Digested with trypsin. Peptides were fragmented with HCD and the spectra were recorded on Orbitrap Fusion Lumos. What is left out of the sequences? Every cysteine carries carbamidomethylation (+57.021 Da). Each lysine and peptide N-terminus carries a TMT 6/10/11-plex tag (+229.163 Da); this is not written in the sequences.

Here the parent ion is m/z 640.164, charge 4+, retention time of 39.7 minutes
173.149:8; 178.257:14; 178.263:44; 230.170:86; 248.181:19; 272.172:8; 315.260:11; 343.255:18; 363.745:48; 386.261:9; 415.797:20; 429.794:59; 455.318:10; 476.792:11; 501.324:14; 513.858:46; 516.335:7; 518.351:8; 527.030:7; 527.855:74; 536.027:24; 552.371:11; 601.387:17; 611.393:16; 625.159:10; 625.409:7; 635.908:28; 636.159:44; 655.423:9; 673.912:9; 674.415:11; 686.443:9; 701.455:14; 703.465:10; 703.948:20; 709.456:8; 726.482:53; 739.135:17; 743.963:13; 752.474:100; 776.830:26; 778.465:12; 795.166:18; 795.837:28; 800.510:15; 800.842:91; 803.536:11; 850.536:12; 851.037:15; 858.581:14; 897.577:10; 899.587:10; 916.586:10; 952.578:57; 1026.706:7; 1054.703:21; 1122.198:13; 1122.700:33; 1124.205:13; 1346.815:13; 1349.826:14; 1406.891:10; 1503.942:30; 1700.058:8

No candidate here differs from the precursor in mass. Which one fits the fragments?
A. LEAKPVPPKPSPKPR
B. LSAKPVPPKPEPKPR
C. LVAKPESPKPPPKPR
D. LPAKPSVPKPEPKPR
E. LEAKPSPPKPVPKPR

B (LSAKPVPPKPEPKPR). How many b and y ions does each candidate match? 8 for A, 24 for B, 8 for C, 15 for D and 8 for E.

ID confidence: high
Peaks accounted for: y2 = 272.172 | y4 = 726.482 | y4++ = 363.745 | y6 = 952.578 | y6++ = 476.792 | y7++ = 655.423 | y8 = 1406.891 | y8++ = 703.948 | y9 = 1503.942 | y9++ = 752.474 | y11 = 1700.058 | y11++ = 850.536 | y12+++ = 686.443 | y14+++ = 739.135 | b1 = 343.255 | b3 = 501.324 | b4 = 858.581 | b4++ = 429.794 | b6 = 1054.703 | b6++ = 527.855 | b9++ = 803.536 | b9+++ = 536.027 | b11++ = 916.586 | b11+++ = 611.393 | y4-NH3 = 709.456 | y9-NH3++ = 743.963 | a1 = 315.260 | a6 = 1026.706 | precursor-NH3++++ = 635.908 | internal KP = 455.318 | internal SAK = 516.335 | internal PPK = 552.371 | internal PPKPE = 778.465 | intact tag = 230.170 | precursor-NH3++++ M+1 = 636.159 | y11++ M+1 = 851.037